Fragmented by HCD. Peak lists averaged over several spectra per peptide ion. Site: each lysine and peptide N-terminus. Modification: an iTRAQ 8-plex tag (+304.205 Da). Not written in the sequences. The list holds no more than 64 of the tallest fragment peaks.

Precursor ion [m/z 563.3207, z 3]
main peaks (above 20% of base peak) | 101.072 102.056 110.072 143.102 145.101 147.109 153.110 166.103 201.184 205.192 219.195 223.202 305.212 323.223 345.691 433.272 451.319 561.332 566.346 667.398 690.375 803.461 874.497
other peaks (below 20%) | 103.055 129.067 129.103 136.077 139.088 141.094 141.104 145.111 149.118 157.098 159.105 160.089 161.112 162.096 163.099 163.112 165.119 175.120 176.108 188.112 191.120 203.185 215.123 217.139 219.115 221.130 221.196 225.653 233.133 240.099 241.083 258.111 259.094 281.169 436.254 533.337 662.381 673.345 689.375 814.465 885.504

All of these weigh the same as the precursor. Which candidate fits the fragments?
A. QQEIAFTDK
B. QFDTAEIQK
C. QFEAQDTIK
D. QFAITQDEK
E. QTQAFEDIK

QQEIAFTDK, option A. The counts of b and y ions that match are 10 for A, 2 for B, 2 for C, 2 for D and 3 for E.

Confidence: high, 99%
Assignments: 101.072 imm(Q); 102.056 imm(E); 305.212 intact tag; 433.272 b1; 451.319 y1; 533.337 a2; 561.332 b2; 566.346 y2; 662.381 a3; 667.398 y3; 673.345 b3-NH3; 690.375 b3; 803.461 b4; 814.465 y4; 874.497 b5; 885.504 y5